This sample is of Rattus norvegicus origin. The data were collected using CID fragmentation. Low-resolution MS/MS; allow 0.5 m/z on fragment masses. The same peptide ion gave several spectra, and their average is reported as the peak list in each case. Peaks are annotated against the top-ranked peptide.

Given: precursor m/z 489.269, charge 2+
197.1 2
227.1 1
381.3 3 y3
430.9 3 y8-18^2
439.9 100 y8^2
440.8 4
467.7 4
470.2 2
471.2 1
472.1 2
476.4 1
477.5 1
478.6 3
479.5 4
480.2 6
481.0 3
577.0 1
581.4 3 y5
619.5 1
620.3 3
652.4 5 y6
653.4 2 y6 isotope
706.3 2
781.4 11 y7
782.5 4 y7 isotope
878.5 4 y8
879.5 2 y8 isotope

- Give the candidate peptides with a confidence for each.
  1. VPEATVFSK [near certain]